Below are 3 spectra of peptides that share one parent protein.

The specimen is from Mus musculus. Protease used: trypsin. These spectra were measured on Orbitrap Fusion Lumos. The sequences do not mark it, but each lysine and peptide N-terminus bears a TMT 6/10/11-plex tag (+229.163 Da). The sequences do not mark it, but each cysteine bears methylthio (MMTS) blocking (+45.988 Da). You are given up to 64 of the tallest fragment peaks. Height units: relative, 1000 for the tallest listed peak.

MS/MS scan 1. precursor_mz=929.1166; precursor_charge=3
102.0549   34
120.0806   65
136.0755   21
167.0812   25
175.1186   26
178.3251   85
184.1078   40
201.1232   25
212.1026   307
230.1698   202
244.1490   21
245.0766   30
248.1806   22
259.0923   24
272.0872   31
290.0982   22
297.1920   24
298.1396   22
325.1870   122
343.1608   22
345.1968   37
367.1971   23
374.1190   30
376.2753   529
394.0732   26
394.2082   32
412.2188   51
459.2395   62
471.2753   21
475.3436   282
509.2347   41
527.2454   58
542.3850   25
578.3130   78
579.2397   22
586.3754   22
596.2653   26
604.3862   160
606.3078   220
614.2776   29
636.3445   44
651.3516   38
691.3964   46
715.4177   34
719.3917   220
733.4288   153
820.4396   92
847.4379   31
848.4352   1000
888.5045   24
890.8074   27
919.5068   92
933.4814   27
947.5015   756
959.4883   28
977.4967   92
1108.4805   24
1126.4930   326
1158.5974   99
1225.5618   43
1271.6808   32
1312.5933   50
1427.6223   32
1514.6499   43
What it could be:
- DNFLEVPNLSDSVCEDEEVK (0.99)
Identified fragments: 376.2753 (y1), 475.3436 (y2), 604.3862 (y3), 733.4288 (y4), 977.4967 (y6), 1126.4930 (y7), 1225.5618 (y8), 1312.5933 (y9), 1427.6223 (y10), 1514.6499 (y11), 345.1968 (b1), 459.2395 (b2), 606.3078 (b3), 719.3917 (b4), 848.4352 (b5), 947.5015 (b6), 1158.5974 (b8), 1271.6808 (b9), 586.3754 (y3-H2O), 715.4177 (y4-H2O), 959.4883 (y6-H2O), 1108.4805 (y7-H2O), 578.3130 (a3), 691.3964 (a4), 820.4396 (a5), 919.5068 (a6), 184.1078 (internal-PN-CO), 201.1232 (internal-LS), 212.1026 (internal-PN), 245.0766 (internal-ED), 259.0923 (internal-EE), 272.0872 (internal-SDS-H2O), 290.0982 (internal-SDS), 325.1870 (internal-PNL), 374.1190 (internal-EDE), 394.0732 (internal-CED), 412.2188 (internal-PNLS), 527.2454 (internal-PNLSD), 614.2776 (internal-PNLSDS), 102.0549 (E immonium), 120.0806 (F immonium), 230.1698 (cleaved tag)

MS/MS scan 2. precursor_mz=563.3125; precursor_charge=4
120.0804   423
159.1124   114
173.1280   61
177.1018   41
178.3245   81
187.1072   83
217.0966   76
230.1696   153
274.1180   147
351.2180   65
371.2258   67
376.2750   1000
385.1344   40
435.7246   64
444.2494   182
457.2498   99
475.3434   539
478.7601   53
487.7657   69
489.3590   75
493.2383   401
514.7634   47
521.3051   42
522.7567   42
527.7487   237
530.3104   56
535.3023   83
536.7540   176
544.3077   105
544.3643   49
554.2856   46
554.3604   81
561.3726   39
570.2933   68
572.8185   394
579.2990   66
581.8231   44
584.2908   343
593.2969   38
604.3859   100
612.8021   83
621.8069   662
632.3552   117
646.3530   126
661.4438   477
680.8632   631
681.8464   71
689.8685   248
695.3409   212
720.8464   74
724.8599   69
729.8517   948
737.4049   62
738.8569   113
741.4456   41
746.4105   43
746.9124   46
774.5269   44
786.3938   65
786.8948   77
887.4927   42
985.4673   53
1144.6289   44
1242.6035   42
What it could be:
- RVS[Phospho]FADSLGFSLVSVK (0.99)
Identified fragments: 376.2750 (y1), 475.3434 (y2), 661.4438 (y4), 774.5269 (y5), 435.7246 (b5++), 985.4673 (b6), 493.2383 (b6++), 536.7540 (b7++), 593.2969 (b8++), 1242.6035 (b9), 621.8069 (b9++), 695.3409 (b10++), 738.8569 (b11++), 544.3643 (y3-H2O), 554.3604 (b3-H3PO4), 351.2180 (b4-H3PO4++), 887.4927 (b6-H3PO4), 444.2494 (b6-H3PO4++), 487.7657 (b7-H3PO4++), 527.7487 (b7-H2O++), 544.3077 (b8-H3PO4++), 584.2908 (b8-H2O++), 1144.6289 (b9-H3PO4), 572.8185 (b9-H3PO4++), 612.8021 (b9-H2O++), 646.3530 (b10-H3PO4++), 689.8685 (b11-H3PO4++), 729.8517 (b11-H2O++), 746.4105 (b12-H3PO4++), 786.3938 (b12-H2O++), 159.1124 (internal-VS-CO), 187.1072 (internal-VS), 120.0804 (F immonium), 230.1696 (cleaved tag), 746.9124 (b12-H3PO4++ M+1), 786.8948 (b12-H2O++ M+1)

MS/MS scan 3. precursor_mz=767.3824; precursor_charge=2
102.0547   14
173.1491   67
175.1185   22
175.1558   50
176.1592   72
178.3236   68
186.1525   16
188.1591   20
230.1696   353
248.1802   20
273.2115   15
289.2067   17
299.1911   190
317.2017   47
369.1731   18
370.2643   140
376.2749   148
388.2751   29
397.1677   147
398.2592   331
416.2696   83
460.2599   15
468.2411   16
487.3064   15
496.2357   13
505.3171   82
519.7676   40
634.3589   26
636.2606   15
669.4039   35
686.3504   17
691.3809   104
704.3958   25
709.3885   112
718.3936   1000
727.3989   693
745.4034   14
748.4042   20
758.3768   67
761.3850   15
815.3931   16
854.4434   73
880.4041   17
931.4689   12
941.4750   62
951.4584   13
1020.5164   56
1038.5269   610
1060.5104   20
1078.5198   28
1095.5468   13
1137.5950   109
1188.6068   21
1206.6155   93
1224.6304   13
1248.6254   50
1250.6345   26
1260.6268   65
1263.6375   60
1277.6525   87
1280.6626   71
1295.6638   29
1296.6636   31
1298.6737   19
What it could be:
- S[Phospho]VPSYGEEK (0.99)
Identified fragments: 376.2749 (y1), 505.3171 (y2), 634.3589 (y3), 691.3809 (y4), 854.4434 (y5), 941.4750 (y6), 1038.5269 (y7), 519.7676 (y7++), 1137.5950 (y8), 397.1677 (b1), 496.2357 (b2), 487.3064 (y2-H2O), 1020.5164 (y7-H2O), 398.2592 (b2-H3PO4), 745.4034 (b5-H3PO4), 931.4689 (b7-H3PO4), 1060.5104 (b8-H3PO4), 369.1731 (a1), 468.2411 (a2), 718.3936 (p-H3PO4++), 758.3768 (p-H2O++), 102.0547 (E immonium), 230.1696 (cleaved tag)

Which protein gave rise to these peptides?
Protein phosphatase 1 regulatory subunit 3A (Ppp1r3a, Q99MR9).

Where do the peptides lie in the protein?
DNFLEVPNLSDSVCEDEEVK (13-32), RVSFADSLGFSLVSVK (65-80), SVPSYGEEK (900-908).

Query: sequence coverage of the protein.
Residues covered: 45; residues in the protein: 1089; coverage: 4%.